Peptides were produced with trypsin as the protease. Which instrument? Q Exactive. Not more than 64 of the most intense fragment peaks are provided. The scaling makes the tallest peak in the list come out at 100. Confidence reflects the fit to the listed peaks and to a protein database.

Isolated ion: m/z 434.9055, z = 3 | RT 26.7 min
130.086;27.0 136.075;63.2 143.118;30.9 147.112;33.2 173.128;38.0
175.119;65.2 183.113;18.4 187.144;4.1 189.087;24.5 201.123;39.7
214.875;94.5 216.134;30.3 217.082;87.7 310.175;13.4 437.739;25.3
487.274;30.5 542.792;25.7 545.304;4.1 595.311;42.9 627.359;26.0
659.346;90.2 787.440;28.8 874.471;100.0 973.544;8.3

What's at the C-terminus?
Arginine (R).

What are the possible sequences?
ISEVSKNIQER (99%)

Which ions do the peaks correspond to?
  173.13 a2
  175.12 y1
  183.11 b2-18
  189.09 int SE-28
  201.12 b2
  216.13 int SK
  217.08 int SE
  437.74 y7^2
  487.27 y8^2
  542.79 y9-18^2
  545.30 y4
  595.31 y10^2
  659.35 y5
  787.44 y6
  874.47 y7
  973.54 y8

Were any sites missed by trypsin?
The count is 1, after K6.

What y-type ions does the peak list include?
y1, y4, y5, y6, y7, y8 and y10.

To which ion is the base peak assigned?
Ion y7 is the peak at m/z 874.471: the last 7 residues (SKNIQER), charge 1+.

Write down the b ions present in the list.
b2.